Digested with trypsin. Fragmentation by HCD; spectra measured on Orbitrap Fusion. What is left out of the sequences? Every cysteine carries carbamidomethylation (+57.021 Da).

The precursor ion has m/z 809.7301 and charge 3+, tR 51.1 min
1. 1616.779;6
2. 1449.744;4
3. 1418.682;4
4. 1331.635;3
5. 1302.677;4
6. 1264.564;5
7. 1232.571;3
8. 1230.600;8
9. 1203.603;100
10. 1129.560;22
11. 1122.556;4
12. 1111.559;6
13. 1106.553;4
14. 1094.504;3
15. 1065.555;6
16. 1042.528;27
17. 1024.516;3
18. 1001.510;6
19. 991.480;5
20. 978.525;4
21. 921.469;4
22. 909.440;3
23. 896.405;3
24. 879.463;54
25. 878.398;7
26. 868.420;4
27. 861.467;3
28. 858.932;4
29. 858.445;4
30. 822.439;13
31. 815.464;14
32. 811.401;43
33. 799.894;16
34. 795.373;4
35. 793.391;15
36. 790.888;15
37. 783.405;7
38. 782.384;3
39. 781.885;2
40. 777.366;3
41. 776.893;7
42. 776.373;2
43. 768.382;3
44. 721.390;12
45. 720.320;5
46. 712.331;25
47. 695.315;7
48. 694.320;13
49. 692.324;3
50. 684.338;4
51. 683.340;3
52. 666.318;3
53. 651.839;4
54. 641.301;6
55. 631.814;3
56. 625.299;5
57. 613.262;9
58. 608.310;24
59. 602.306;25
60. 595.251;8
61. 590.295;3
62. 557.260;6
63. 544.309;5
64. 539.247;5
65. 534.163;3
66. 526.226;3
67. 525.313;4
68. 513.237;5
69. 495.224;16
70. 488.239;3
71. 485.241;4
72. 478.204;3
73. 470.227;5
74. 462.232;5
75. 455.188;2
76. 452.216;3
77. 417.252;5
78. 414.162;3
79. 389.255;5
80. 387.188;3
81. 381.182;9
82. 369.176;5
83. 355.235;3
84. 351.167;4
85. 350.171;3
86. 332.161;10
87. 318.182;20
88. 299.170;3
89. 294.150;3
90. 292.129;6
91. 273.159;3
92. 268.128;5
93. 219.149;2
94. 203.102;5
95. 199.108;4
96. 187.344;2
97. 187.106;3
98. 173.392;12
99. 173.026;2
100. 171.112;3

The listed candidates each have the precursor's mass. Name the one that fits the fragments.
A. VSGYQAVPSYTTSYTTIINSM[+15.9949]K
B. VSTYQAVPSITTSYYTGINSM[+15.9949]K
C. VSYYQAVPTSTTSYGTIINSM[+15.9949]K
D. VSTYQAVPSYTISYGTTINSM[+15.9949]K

(C)

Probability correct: 99%
Peak labels:
internal AV: 171.112
b2+: 187.106
internal PT: 199.108
internal TT: 203.102
internal YQ: 292.129
y2+: 294.150
internal QAV: 299.170
b3-H2O+: 332.161
b3+: 350.171
y3+: 381.182
internal PTST: 387.188
y4-NH3+: 478.204
a4+: 485.241
internal PTSTT: 488.239
y4+: 495.224
b4+: 513.237
y5-CH4SO+: 544.309
y5-H2O+: 590.295
y5+: 608.310
b5+: 641.301
y12++: 666.318
a6+: 684.338
b6-H2O+: 694.320
b6-NH3+: 695.315
b6+: 712.331
y6+: 721.390
a7+: 783.405
b7-H2O+: 793.391
y15-H2O++: 799.894
b7+: 811.401
y8-CH4SO+: 815.464
y7+: 822.439
y16++: 858.445
y8-H2O+: 861.467
y8+: 879.463
y9-CH4SO+: 978.525
b9-H2O+: 991.480
y9-H2O+: 1024.516
y9+: 1042.528
y10-CH4SO+: 1065.555
y10-H2O+: 1111.559
y10+: 1129.560
y11+: 1230.600
y12+: 1331.635
y13+: 1418.682
y15+: 1616.779